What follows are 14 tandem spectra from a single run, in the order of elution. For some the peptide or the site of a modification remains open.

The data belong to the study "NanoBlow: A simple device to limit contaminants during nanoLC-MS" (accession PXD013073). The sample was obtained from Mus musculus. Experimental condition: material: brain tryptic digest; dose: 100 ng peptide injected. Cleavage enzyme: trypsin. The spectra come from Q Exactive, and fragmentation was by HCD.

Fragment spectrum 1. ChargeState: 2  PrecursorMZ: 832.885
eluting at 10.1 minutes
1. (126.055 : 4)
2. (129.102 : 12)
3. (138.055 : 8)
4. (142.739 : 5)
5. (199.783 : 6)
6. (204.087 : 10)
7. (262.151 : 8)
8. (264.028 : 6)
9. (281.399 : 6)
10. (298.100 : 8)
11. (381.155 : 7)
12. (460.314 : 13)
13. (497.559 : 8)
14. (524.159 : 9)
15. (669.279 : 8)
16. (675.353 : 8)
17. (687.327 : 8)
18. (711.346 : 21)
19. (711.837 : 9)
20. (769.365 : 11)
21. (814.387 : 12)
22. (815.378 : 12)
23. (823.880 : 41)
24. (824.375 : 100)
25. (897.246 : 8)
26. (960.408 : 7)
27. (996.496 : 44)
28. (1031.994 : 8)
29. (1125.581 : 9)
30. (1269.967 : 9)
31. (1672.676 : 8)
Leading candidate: QDHC[Carbamidomethyl]KPSHAVNESR
ID confidence: fairly high
Mods: carbamidomethylation on C4; Explained intensity: 58%
Fragment ions: y2+ 262.151, int. HC[Carbamidomethyl] 298.100, b3+ 381.155, b4-NH3+ 524.159, b5+ 669.279, y6+ 675.353, y12++ 711.346, precursor-H2O++ 823.880, precursor-NH3++ 824.375, y9+ 996.496

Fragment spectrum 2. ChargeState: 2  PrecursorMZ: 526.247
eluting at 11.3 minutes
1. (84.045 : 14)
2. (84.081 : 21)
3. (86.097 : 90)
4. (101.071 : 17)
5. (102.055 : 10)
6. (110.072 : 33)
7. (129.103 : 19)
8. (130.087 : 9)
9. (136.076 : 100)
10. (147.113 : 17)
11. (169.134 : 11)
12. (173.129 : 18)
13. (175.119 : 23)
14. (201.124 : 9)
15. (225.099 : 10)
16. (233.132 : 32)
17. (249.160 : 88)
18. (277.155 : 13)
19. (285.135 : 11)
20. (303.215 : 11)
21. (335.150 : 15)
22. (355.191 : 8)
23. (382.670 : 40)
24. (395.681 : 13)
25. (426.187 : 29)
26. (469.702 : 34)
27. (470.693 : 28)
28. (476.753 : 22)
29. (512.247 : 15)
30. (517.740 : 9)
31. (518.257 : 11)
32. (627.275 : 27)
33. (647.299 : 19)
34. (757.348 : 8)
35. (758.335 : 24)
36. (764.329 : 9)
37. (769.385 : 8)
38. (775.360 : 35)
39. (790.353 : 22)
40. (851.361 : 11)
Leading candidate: LSSHDYSSR
ID confidence: high
Mods: none; Explained intensity: 48%
Fragment ions: imm. L/I 86.097, imm. H 110.072, imm. Y 136.076, a2+ 173.129, y1+ 175.119, b2+ 201.124, int. SH 225.099, y6++ 382.670, y7++ 426.187, y8++ 469.702, y4+ 512.247, y5+ 627.275, y6+ 764.329, y7+ 851.361

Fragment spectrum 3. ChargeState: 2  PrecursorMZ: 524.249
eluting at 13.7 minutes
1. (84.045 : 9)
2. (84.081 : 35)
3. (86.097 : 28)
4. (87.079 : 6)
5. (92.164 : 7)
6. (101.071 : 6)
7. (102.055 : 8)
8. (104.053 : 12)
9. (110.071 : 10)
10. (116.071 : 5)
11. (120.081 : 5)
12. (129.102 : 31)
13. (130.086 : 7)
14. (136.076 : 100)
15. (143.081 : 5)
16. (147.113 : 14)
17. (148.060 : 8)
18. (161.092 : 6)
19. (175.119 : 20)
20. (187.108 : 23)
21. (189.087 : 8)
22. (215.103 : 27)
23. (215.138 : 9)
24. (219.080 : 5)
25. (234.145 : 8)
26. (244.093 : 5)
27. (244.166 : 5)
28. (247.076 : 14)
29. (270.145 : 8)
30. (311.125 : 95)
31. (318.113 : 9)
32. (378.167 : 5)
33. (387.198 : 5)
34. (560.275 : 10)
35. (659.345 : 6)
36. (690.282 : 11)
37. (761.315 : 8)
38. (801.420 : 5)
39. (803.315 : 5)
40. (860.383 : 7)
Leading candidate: MDAAVGNQNK
ID confidence: fairly high
Mods: none; Explained intensity: 27%
Fragment ions: imm. Q-NH3 84.045, imm. K-NH3 84.081, imm. Q 101.071, imm. M 104.053, y1-H2O+ 129.102, y1-NH3+ 130.086, y1+ 147.113, a2+ 219.080, b2+ 247.076, b3+ 318.113, y5+ 560.275, y6+ 659.345, y8+ 801.420

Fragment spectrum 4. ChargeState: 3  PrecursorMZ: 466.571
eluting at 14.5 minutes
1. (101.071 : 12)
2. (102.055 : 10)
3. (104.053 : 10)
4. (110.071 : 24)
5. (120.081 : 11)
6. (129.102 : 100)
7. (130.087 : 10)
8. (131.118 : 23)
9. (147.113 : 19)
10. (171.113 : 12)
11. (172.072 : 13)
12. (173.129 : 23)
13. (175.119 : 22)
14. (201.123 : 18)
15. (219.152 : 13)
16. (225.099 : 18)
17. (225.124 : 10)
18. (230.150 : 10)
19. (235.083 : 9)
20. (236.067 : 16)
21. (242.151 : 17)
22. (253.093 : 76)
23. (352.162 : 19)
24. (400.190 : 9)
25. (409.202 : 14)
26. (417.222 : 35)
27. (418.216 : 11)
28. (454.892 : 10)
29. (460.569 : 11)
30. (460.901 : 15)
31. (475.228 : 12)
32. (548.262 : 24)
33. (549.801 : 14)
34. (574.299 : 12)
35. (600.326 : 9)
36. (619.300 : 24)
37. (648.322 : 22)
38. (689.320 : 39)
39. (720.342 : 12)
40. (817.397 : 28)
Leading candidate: DHVTKPTAMGQGR
ID confidence: high
Mods: none; Explained intensity: 52%
Fragment ions: imm. Q 101.071, imm. M 104.053, imm. H 110.071, int. VT-CO 173.129, y1+ 175.119, int. VT 201.123, a2+ 225.099, int. TK 230.150, b2-H2O+ 235.083, b2+ 253.093, b3+ 352.162, y4-NH3+ 400.190, y8++ 409.202, y4+ 417.222, precursor-H2O+++ 460.569, precursor-NH3+++ 460.901, y5+ 548.262, y6+ 619.300, y7+ 720.342, y8+ 817.397

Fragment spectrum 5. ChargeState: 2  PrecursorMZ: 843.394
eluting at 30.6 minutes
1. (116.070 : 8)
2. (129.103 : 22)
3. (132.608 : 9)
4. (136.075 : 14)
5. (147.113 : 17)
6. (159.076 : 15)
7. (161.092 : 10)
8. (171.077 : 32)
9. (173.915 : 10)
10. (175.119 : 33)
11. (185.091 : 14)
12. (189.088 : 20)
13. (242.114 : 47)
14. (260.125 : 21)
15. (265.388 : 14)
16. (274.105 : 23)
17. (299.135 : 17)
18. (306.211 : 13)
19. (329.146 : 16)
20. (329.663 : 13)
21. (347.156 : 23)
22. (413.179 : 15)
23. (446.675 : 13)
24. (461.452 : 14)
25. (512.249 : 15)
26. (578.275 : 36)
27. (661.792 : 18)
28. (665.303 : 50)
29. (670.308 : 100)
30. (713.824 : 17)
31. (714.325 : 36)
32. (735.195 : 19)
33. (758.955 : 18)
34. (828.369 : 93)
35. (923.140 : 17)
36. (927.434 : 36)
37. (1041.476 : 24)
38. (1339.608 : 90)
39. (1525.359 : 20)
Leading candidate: STASPSNNVYSGGSMAR
ID confidence: high
Mods: none; Explained intensity: 74%
Fragment ions: imm. Y 136.075, int. AS 159.076, a2+ 161.092, b2-H2O+ 171.077, y1+ 175.119, int. SP 185.091, b2+ 189.088, b3-H2O+ 242.114, b3+ 260.125, int. PSN 299.135, b4-H2O+ 329.146, b4+ 347.156, int. PSNN 413.179, int. PSNNV 512.249, y6+ 578.275, y13-NH3++ 661.792, y7+ 665.303, y13++ 670.308, y14++ 713.824, y8+ 828.369, y9+ 927.434, y10+ 1041.476, y13+ 1339.608

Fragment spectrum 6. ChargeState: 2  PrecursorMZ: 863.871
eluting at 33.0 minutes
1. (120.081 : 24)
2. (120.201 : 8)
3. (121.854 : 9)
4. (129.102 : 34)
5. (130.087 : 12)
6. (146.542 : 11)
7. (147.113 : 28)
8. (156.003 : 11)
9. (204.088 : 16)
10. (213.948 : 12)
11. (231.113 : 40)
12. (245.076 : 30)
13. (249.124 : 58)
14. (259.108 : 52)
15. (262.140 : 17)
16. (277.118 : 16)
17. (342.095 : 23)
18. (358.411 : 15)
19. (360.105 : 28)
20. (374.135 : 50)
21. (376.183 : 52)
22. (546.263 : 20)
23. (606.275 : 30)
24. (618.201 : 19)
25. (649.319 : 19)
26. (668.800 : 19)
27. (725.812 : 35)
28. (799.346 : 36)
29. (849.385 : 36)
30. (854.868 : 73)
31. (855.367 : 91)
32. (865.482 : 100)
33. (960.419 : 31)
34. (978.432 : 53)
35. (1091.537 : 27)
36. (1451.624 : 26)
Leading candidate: EFDEDLEDKTENDK
ID confidence: high
Mods: none; Explained intensity: 73%
Fragment ions: imm. F 120.081, y1-H2O+ 129.102, y1-NH3+ 130.087, y1+ 147.113, int. DE 245.076, a2+ 249.124, b2-H2O+ 259.108, y2+ 262.140, b2+ 277.118, int. DED-H2O 342.095, int. DED 360.105, b3-H2O+ 374.135, y3+ 376.183, y9++ 546.263, y5+ 606.275, b5-H2O+ 618.201, y12++ 725.812, y13++ 799.346, y7+ 849.385, precursor-H2O++ 854.868, precursor-H2O++ iso1 855.367, y8-H2O+ 960.419, y8+ 978.432

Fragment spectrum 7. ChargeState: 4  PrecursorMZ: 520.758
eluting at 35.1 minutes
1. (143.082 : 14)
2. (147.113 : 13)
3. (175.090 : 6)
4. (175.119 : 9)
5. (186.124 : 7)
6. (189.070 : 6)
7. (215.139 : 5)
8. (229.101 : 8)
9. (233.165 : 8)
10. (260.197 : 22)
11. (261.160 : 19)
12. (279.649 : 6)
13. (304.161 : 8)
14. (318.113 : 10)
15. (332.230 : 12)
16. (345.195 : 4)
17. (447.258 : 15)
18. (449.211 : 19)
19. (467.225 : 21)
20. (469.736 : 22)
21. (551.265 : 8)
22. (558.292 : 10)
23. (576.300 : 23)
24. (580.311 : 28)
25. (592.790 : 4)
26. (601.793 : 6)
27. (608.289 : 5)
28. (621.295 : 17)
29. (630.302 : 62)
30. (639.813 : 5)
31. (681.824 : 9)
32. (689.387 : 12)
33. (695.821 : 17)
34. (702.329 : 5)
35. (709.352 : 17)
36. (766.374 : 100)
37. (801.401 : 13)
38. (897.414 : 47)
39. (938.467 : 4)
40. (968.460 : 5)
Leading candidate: RGQTC[Carbamidomethyl]VVHYTGMLEDGKK isolated at M+1
ID confidence: fairly high
Mods: carbamidomethylation on C5; Explained intensity: 43%
Fragment ions: y1+ 147.113, int. GK 186.124, int. GM 189.070, y5-H2O++ 279.649, y3+ 332.230, y6++ 345.195, y4+ 447.258, b8++ 469.736, b9++ 551.265, y5-H2O+ 558.292, y5+ 576.300, b10-H2O++ 592.790, b10++ 601.793, b11-H2O++ 621.295, b11++ 630.302, y11++ 639.813, y6+ 689.387, b12++ 695.821, b6+ 702.329, b7+ 801.401, b8+ 938.467
Probably mixed in: AAMGELYER, charge 2, m/z 520.25; its peaks: b2+ 143.082, y1+ 175.119, y2+ 304.161, y3+ 467.225, y4+ 580.311, y5+ 709.352, y6+ 766.374, y7+ 897.414

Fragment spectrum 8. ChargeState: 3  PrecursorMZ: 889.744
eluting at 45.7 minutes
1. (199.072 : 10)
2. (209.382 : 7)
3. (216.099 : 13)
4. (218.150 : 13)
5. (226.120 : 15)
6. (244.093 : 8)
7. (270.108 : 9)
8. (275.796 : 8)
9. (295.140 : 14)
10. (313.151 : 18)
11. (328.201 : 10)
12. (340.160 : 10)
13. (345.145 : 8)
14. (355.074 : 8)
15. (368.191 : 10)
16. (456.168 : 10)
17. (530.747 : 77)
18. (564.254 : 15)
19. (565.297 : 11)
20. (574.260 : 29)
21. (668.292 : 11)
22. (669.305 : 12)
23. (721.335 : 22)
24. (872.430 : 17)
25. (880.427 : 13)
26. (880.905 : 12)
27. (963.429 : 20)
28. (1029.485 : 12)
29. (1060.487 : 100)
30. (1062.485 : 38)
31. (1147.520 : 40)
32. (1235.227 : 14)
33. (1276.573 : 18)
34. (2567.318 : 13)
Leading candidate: QSPQSASLTFGEGTESPGGQSC[Carbamidomethyl]QQAK
ID confidence: fairly high
Mods: carbamidomethylation on C22; Explained intensity: 65%
Fragment ions: b2-NH3+ 199.072, b2+ 216.099, y2+ 218.150, int. PQ 226.120, int. GEG 244.093, b3-H2O+ 295.140, b3+ 313.151, y3-H2O+ 328.201, int. PGGQ 340.160, y10++ 530.747, y11++ 574.260, y6+ 721.335, y9+ 963.429, y10+ 1060.487, y11+ 1147.520, y12+ 1276.573

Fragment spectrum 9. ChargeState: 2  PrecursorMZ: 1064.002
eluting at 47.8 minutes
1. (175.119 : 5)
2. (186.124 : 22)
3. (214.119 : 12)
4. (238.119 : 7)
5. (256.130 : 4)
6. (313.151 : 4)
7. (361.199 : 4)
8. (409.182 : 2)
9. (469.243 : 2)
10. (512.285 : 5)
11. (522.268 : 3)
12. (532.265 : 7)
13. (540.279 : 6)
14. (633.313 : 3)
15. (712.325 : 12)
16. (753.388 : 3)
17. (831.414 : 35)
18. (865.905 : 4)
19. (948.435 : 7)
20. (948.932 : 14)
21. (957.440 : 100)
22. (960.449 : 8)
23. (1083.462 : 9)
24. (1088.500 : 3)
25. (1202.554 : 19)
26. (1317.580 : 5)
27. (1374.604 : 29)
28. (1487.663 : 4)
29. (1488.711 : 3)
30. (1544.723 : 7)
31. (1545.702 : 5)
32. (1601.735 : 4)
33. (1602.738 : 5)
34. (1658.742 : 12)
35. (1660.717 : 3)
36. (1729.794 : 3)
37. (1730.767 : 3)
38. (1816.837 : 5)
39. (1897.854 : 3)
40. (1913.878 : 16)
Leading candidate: NVPSAGGGIGDGGQEPTTGNWR
ID confidence: high
Mods: none; Explained intensity: 85%
Fragment ions: y1+ 175.119, a2+ 186.124, b2+ 214.119, int. PSA-H2O 238.119, int. PSA 256.130, int. PSAG 313.151, y2+ 361.199, b5+ 469.243, y4+ 532.265, y5+ 633.313, b9+ 753.388, y7+ 831.414, y20-H2O++ 948.435, y20-NH3++ 948.932, y20++ 957.440, y8+ 960.449, y9+ 1088.500, y11+ 1202.554, y12+ 1317.580, y13+ 1374.604, y15+ 1544.723, y16+ 1601.735, y16+ iso1 1602.738, y17+ 1658.742, y18+ 1729.794, y19+ 1816.837, y20+ 1913.878

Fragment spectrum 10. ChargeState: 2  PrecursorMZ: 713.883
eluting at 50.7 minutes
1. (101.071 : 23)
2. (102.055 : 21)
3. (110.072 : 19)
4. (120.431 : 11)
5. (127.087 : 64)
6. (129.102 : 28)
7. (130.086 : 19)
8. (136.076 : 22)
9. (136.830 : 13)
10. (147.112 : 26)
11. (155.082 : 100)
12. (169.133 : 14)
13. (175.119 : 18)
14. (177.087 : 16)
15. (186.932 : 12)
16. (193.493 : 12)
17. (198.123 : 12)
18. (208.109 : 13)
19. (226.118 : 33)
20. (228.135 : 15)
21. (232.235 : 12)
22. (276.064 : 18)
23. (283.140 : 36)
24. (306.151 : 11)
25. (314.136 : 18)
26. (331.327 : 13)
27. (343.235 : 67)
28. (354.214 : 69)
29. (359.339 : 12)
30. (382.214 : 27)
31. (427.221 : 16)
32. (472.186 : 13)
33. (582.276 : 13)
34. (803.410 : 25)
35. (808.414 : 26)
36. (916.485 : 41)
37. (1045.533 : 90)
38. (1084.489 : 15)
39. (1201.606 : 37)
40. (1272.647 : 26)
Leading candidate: GPAGVELNSMQPVK
ID confidence: fairly high
Mods: none; Explained intensity: 73%
Fragment ions: imm. Q 101.071, imm. E 102.055, a2+ 127.087, y1-H2O+ 129.102, y1-NH3+ 130.086, y1+ 147.112, b2+ 155.082, a3+ 198.123, b3-H2O+ 208.109, b3+ 226.118, int. LN 228.135, b4+ 283.140, y3+ 343.235, a5+ 354.214, b5+ 382.214, y7+ 803.410, y8+ 916.485, y9+ 1045.533, b11+ 1084.489, y11+ 1201.606, y12+ 1272.647

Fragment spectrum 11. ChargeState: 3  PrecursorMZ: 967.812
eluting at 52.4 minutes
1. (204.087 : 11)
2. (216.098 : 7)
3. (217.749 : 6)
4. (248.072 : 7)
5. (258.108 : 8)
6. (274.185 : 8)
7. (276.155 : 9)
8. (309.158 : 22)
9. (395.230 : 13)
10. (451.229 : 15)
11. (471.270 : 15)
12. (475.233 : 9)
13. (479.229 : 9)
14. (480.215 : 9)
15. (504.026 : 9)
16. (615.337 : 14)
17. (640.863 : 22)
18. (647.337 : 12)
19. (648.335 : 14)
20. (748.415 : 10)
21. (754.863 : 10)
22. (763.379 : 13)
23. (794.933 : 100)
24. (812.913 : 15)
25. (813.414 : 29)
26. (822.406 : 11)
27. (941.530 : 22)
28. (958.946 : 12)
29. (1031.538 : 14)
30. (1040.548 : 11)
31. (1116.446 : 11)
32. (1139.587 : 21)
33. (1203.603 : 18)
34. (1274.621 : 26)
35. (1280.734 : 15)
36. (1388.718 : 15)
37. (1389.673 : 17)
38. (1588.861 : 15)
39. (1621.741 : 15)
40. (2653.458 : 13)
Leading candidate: ENGPVESQQSQEPPNPELPTKPLEEK
ID confidence: low
Fragment ions: a2+ 216.098, int. QE 258.108, y2+ 276.155, int. PPN 309.158, y8++ 471.270, b5-H2O+ 479.229, b5-NH3+ 480.215, y5+ 615.337, y11++ 640.863, int. PPNPEL 648.335, y14++ 794.933, y8+ 941.530, y11+ 1280.734, y14+ 1588.861, b15+ 1621.741

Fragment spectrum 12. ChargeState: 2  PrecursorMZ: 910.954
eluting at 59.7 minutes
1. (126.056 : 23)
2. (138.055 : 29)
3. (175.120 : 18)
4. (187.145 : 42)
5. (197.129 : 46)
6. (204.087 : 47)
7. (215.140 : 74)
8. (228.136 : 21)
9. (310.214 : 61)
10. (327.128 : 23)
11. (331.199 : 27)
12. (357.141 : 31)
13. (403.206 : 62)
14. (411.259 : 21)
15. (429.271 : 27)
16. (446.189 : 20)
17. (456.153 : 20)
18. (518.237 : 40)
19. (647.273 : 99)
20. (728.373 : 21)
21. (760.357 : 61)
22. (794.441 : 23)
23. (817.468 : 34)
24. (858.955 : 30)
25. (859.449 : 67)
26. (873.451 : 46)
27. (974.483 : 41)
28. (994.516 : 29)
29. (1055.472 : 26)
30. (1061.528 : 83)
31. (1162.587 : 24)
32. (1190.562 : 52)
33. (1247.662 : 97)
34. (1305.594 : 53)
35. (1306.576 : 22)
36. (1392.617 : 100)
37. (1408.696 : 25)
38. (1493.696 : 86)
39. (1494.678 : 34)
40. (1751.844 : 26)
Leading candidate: LTLTSDESTLIEDGNGR
ID confidence: high
Mods: none; Explained intensity: 59%
Fragment ions: y1+ 175.120, a2+ 187.145, b2-H2O+ 197.129, b2+ 215.140, b3-H2O+ 310.214, y4+ 403.206, b4-H2O+ 411.259, b4+ 429.271, y5+ 518.237, y6+ 647.273, b7+ 760.357, y8+ 873.451, y9+ 974.483, b10+ 1061.528, y11+ 1190.562, y12+ 1305.594, y13+ 1392.617, y14+ 1493.696

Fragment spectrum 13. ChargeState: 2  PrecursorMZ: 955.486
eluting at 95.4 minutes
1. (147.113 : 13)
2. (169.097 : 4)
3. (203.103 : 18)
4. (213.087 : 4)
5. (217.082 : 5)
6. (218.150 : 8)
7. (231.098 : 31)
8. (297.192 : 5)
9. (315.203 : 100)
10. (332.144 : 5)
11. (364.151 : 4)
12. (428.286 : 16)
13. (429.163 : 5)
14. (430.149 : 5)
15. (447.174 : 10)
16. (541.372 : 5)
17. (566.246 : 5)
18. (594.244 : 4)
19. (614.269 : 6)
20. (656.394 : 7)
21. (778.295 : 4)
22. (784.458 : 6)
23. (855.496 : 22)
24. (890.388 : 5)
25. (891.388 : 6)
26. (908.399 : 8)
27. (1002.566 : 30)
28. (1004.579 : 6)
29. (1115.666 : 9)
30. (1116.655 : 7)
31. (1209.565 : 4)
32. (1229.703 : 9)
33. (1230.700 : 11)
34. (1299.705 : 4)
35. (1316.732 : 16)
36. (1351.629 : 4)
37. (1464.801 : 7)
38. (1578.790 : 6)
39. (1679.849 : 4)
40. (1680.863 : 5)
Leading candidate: TETDFSNLFAQDLLPAK
ID confidence: high
Mods: none; Explained intensity: 86%
Fragment ions: y1+ 147.113, int. PA 169.097, a2+ 203.103, b2-H2O+ 213.087, int. TD 217.082, y2+ 218.150, b2+ 231.098, y3-H2O+ 297.192, y3+ 315.203, b3+ 332.144, int. TDF 364.151, y4+ 428.286, b4-H2O+ 429.163, b4+ 447.174, y5+ 541.372, a5+ 566.246, b5+ 594.244, y6+ 656.394, b7-NH3+ 778.295, y7+ 784.458, y8+ 855.496, b8-H2O+ 890.388, b8+ 908.399, y9+ 1002.566, y11+ 1229.703, y11+ iso1 1230.700, y12-NH3+ 1299.705, y12+ 1316.732, y15+ 1679.849, y15+ iso1 1680.863

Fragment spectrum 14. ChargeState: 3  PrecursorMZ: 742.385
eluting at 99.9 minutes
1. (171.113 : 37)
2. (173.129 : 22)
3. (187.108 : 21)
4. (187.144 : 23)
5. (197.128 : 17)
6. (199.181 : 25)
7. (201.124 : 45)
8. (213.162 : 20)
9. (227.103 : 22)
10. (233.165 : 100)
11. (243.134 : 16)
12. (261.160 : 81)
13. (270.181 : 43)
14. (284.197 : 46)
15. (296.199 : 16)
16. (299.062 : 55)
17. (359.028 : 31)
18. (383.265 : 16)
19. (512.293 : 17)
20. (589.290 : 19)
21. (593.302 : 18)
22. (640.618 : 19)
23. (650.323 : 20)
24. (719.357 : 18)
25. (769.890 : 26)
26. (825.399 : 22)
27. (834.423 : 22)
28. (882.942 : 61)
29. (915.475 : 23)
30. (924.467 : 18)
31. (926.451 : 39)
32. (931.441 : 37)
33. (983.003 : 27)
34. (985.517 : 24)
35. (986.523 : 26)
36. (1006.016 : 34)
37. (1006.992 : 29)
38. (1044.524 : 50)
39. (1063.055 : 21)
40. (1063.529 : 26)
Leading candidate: FLISPEFFTVLHSNPSAYR
ID confidence: fairly high
Mods: none; Explained intensity: 39%
Fragment ions: a2+ 233.165, b2+ 261.160, y5+ 593.302, y13++ 769.890, y14-H2O++ 825.399, b7+ 834.423, y15++ 882.942, y16++ 926.451, y8+ 931.441, y17++ 983.003, y9+ 1044.524